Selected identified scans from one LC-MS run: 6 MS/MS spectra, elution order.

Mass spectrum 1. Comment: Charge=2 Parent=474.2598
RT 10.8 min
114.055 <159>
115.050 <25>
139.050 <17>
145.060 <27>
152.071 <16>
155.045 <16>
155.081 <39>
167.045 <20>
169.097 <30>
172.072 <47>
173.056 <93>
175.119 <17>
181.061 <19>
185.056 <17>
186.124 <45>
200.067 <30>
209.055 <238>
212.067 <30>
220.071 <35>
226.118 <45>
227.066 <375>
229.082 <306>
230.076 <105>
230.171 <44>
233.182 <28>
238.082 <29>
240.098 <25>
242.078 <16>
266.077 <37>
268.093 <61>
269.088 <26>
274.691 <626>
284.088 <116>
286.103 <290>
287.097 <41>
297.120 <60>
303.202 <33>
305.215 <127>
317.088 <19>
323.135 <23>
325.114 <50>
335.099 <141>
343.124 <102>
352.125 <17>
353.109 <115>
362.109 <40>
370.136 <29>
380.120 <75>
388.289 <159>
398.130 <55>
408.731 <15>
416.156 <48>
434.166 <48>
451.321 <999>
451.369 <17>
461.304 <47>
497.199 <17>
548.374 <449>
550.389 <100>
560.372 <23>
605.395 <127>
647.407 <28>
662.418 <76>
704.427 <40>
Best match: [+42.0106]-ADGGGPK[+304.2071], 0.99
Intensity explained: 51%
Backbone bonds with an ion: 6 of 6
Observed mass: 946.505 Da
Fragment assignments:
114.055 <159> b1
115.050 <25> int(GG)
139.050 <17> none
145.060 <27> int(DG-CO)
152.071 <16> none
155.045 <16> none
155.081 <39> int(GP)
167.045 <20> none
169.097 <30> none
172.072 <47> int(GGG)
173.056 <93> int(DG)
175.119 <17> none
181.061 <19> none
185.056 <17> none
186.124 <45> none
200.067 <30> none
209.055 <238> none
212.067 <30> none
220.071 <35> none
226.118 <45> none
227.066 <375> none
229.082 <306> b2
230.076 <105> int(DGG)
230.171 <44> none
233.182 <28> none
238.082 <29> none
240.098 <25> none
242.078 <16> none
266.077 <37> none
268.093 <61> b3-H2O
269.088 <26> none
274.691 <626> none
284.088 <116> none
286.103 <290> b3
287.097 <41> int(DGGG)
297.120 <60> none
303.202 <33> none
305.215 <127> tag ion
317.088 <19> none
323.135 <23> none
325.114 <50> b4-H2O
335.099 <141> none
343.124 <102> b4
352.125 <17> none
353.109 <115> none
362.109 <40> none
370.136 <29> none
380.120 <75> none
388.289 <159> none
398.130 <55> none
408.731 <15> y6-H2O++
416.156 <48> none
434.166 <48> none
451.321 <999> y1
451.369 <17> none
461.304 <47> none
497.199 <17> b6
548.374 <449> y2
550.389 <100> none
560.372 <23> none
605.395 <127> y3
647.407 <28> none
662.418 <76> y4
704.427 <40> none

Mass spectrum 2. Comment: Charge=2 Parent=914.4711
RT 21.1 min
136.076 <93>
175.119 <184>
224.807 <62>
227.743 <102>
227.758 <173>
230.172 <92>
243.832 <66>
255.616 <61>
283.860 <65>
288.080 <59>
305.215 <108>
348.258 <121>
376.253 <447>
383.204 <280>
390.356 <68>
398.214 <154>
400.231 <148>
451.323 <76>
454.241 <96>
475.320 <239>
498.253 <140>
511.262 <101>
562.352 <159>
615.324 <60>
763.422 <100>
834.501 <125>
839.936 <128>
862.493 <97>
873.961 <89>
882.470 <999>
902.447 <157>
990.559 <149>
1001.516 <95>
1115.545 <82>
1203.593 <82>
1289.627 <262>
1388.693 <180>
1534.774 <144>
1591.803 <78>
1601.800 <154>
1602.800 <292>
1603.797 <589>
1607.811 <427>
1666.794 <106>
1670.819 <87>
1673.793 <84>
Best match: [+304.2071]-AVSSNVGAYM[+15.9949]QPGAR, 0.99
Intensity explained: 53%
Backbone bonds with an ion: 8 of 14
Observed mass: 1826.928 Da
Fragment assignments:
136.076 <93> Imm-Y
175.119 <184> y1
224.807 <62> none
227.743 <102> none
227.758 <173> none
230.172 <92> none
243.832 <66> none
255.616 <61> none
283.860 <65> none
288.080 <59> none
305.215 <108> tag ion
348.258 <121> a1
376.253 <447> b1
383.204 <280> y4-NH3
390.356 <68> none
398.214 <154> none
400.231 <148> y4
451.323 <76> none
454.241 <96> none
475.320 <239> b2
498.253 <140> none
511.262 <101> y5-NH3
562.352 <159> b3
615.324 <60> none
763.422 <100> b5
834.501 <125> a6
839.936 <128> none
862.493 <97> b6
873.961 <89> none
882.470 <999> precursor-CH4SO++
902.447 <157> y9-CH4SO
990.559 <149> b8
1001.516 <95> y10-CH4SO
1115.545 <82> none
1203.593 <82> none
1289.627 <262> y13-CH4SO
1388.693 <180> y14-CH4SO
1534.774 <144> none
1591.803 <78> none
1601.800 <154> none
1602.800 <292> none
1603.797 <589> none
1607.811 <427> none
1666.794 <106> none
1670.819 <87> none
1673.793 <84> none

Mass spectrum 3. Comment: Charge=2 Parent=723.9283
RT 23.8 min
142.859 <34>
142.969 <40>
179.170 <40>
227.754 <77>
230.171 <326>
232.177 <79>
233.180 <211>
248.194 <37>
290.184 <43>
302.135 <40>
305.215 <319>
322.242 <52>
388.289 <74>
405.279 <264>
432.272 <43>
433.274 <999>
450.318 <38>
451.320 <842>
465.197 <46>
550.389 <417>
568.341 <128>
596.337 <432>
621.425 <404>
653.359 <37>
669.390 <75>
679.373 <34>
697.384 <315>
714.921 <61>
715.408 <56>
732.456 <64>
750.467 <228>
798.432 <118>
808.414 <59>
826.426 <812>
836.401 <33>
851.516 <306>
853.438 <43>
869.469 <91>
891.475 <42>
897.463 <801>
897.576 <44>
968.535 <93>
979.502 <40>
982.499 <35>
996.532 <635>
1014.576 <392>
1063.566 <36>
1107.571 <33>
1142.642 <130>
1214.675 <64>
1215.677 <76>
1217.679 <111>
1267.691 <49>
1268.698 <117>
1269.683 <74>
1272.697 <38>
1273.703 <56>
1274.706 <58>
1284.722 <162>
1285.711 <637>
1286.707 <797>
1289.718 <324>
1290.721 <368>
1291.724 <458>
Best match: [+304.2071]-QYTEAVK[+304.2071], 0.99
Intensity explained: 62%
Backbone bonds with an ion: 6 of 6
Observed mass: 1445.842 Da
Fragment assignments:
142.859 <34> none
142.969 <40> none
179.170 <40> none
227.754 <77> none
230.171 <326> none
232.177 <79> none
233.180 <211> none
248.194 <37> none
290.184 <43> none
302.135 <40> int(TEA)
305.215 <319> tag ion
322.242 <52> none
388.289 <74> none
405.279 <264> a1
432.272 <43> none
433.274 <999> b1
450.318 <38> none
451.320 <842> y1
465.197 <46> int(YTEA)
550.389 <417> y2
568.341 <128> a2
596.337 <432> b2
621.425 <404> y3
653.359 <37> none
669.390 <75> a3
679.373 <34> b3-H2O
697.384 <315> b3
714.921 <61> precursor-H2O++
715.408 <56> precursor-NH3++
732.456 <64> y4-H2O
750.467 <228> y4
798.432 <118> a4
808.414 <59> b4-H2O
826.426 <812> b4
836.401 <33> none
851.516 <306> y5
853.438 <43> none
869.469 <91> a5
891.475 <42> none
897.463 <801> b5
897.576 <44> none
968.535 <93> a6
979.502 <40> b6-NH3
982.499 <35> none
996.532 <635> b6
1014.576 <392> y6
1063.566 <36> none
1107.571 <33> none
1142.642 <130> none
1214.675 <64> none
1215.677 <76> none
1217.679 <111> none
1267.691 <49> none
1268.698 <117> none
1269.683 <74> none
1272.697 <38> none
1273.703 <56> none
1274.706 <58> none
1284.722 <162> none
1285.711 <637> none
1286.707 <797> none
1289.718 <324> none
1290.721 <368> none
1291.724 <458> none

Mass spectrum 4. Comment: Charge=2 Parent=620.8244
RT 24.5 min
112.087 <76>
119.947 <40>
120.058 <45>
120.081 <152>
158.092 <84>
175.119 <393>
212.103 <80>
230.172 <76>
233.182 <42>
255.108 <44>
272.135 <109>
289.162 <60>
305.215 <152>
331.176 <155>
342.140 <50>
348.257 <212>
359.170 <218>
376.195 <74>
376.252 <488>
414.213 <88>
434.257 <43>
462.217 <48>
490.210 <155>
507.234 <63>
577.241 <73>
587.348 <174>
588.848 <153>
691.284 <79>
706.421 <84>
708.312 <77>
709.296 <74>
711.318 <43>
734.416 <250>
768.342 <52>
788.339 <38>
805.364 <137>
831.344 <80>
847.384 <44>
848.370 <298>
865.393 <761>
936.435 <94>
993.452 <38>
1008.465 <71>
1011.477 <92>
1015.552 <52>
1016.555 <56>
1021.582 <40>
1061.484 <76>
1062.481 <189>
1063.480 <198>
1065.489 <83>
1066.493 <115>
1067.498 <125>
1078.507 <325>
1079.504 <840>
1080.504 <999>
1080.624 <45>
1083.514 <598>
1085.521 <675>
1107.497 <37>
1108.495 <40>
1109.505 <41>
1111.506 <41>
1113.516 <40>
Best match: [+304.2071]-APGGFMSNR, 0.99
Intensity explained: 40%
Backbone bonds with an ion: 8 of 8
Observed mass: 1239.634 Da
Fragment assignments:
112.087 <76> Imm-R-NH3
119.947 <40> none
120.058 <45> none
120.081 <152> Imm-F
158.092 <84> y1-NH3
175.119 <393> y1
212.103 <80> int(PGG)
230.172 <76> none
233.182 <42> none
255.108 <44> none
272.135 <109> y2-NH3
289.162 <60> y2
305.215 <152> tag ion
331.176 <155> none
342.140 <50> none
348.257 <212> a1
359.170 <218> y3-NH3
376.195 <74> y3
376.252 <488> b1
414.213 <88> none
434.257 <43> none
462.217 <48> none
490.210 <155> y4-NH3
507.234 <63> y4
577.241 <73> int(PGGFMS)
587.348 <174> b4
588.848 <153> none
691.284 <79> none
706.421 <84> a5
708.312 <77> none
709.296 <74> none
711.318 <43> y6
734.416 <250> b5
768.342 <52> y7
788.339 <38> none
805.364 <137> none
831.344 <80> none
847.384 <44> y8-H2O
848.370 <298> y8-NH3
865.393 <761> y8
936.435 <94> none
993.452 <38> none
1008.465 <71> none
1011.477 <92> none
1015.552 <52> none
1016.555 <56> none
1021.582 <40> none
1061.484 <76> none
1062.481 <189> none
1063.480 <198> none
1065.489 <83> none
1066.493 <115> none
1067.498 <125> none
1078.507 <325> none
1079.504 <840> none
1080.504 <999> none
1080.624 <45> none
1083.514 <598> none
1085.521 <675> none
1107.497 <37> none
1108.495 <40> none
1109.505 <41> none
1111.506 <41> none
1113.516 <40> none

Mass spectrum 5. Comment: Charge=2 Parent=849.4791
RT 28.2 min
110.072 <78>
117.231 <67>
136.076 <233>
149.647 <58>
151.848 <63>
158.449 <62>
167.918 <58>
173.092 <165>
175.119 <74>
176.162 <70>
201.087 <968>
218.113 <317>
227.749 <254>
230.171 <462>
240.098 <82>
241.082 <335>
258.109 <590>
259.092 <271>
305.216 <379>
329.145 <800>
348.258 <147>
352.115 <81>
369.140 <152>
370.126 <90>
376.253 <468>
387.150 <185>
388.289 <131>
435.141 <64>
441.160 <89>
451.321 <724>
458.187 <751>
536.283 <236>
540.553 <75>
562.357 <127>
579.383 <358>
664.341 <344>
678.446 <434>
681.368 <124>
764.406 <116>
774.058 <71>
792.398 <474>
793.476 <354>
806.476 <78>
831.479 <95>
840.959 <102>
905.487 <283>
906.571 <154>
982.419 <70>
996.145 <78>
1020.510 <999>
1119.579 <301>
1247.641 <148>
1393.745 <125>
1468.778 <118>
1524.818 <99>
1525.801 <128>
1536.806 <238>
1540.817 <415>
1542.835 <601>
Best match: [+304.2071]-AC[+57.0215]QQLDVQK[+304.2071], 0.99
Intensity explained: 41%
Backbone bonds with an ion: 8 of 8
Observed mass: 1696.944 Da
Fragment assignments:
110.072 <78> none
117.231 <67> none
136.076 <233> none
149.647 <58> none
151.848 <63> none
158.449 <62> none
167.918 <58> none
173.092 <165> none
175.119 <74> none
176.162 <70> none
201.087 <968> none
218.113 <317> none
227.749 <254> none
230.171 <462> none
240.098 <82> none
241.082 <335> none
258.109 <590> none
259.092 <271> none
305.216 <379> tag ion
329.145 <800> none
348.258 <147> a1
352.115 <81> none
369.140 <152> none
370.126 <90> none
376.253 <468> b1
387.150 <185> none
388.289 <131> none
435.141 <64> none
441.160 <89> none
451.321 <724> y1
458.187 <751> none
536.283 <236> b2
540.553 <75> none
562.357 <127> y2-NH3
579.383 <358> y2
664.341 <344> b3
678.446 <434> y3
681.368 <124> none
764.406 <116> a4
774.058 <71> none
792.398 <474> b4
793.476 <354> y4
806.476 <78> none
831.479 <95> none
840.959 <102> precursor-NH3++
905.487 <283> b5
906.571 <154> y5
982.419 <70> none
996.145 <78> none
1020.510 <999> b6
1119.579 <301> b7
1247.641 <148> b8
1393.745 <125> none
1468.778 <118> none
1524.818 <99> none
1525.801 <128> none
1536.806 <238> none
1540.817 <415> none
1542.835 <601> none

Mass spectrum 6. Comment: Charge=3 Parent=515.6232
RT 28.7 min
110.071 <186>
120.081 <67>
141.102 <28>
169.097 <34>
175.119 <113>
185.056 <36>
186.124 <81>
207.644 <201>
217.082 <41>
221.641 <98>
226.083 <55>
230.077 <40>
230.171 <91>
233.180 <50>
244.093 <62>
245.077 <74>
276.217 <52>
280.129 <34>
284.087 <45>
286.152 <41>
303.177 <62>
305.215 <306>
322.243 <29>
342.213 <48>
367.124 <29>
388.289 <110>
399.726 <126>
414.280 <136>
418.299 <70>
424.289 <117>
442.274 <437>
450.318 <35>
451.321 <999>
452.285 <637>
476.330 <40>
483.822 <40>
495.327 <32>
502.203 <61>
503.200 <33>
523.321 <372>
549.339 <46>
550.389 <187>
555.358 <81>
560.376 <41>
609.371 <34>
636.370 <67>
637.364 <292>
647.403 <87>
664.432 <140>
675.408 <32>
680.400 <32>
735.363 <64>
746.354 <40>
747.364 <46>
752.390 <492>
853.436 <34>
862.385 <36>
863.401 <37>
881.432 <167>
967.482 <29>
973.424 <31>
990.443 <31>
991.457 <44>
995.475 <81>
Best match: [+304.2071]-FANDENVK[+304.2071], 0.99
Intensity explained: 60%
Backbone bonds with an ion: 7 of 7
Observed mass: 1543.848 Da
Fragment assignments:
110.071 <186> none
120.081 <67> Imm-F
141.102 <28> none
169.097 <34> none
175.119 <113> none
185.056 <36> none
186.124 <81> none
207.644 <201> none
217.082 <41> int(DE-CO)
221.641 <98> none
226.083 <55> int(EN-H2O)
230.077 <40> int(ND)
230.171 <91> none
233.180 <50> none
244.093 <62> int(EN)
245.077 <74> int(DE)
276.217 <52> none
280.129 <34> none
284.087 <45> none
286.152 <41> none
303.177 <62> none
305.215 <306> tag ion
322.243 <29> none
342.213 <48> none
367.124 <29> none
388.289 <110> none
399.726 <126> none
414.280 <136> none
418.299 <70> none
424.289 <117> a1
442.274 <437> none
450.318 <35> none
451.321 <999> y1
452.285 <637> b1
476.330 <40> none
483.822 <40> none
495.327 <32> a2
502.203 <61> none
503.200 <33> none
523.321 <372> b2
549.339 <46> none
550.389 <187> y2
555.358 <81> none
560.376 <41> none
609.371 <34> a3
636.370 <67> none
637.364 <292> b3
647.403 <87> y3-NH3
664.432 <140> y3
675.408 <32> none
680.400 <32> none
735.363 <64> b4-NH3
746.354 <40> none
747.364 <46> none
752.390 <492> b4
853.436 <34> a5
862.385 <36> none
863.401 <37> none
881.432 <167> b5
967.482 <29> a6
973.424 <31> none
990.443 <31> none
991.457 <44> none
995.475 <81> b6

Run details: Biological source: Homo sapiens. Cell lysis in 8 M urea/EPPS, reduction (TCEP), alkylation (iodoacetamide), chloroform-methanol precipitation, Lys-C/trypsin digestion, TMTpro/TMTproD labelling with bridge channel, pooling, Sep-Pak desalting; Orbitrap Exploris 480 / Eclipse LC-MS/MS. Experimental condition: material: cells. The proteins had been digested by trypsin. Fragment ions were generated by HCD.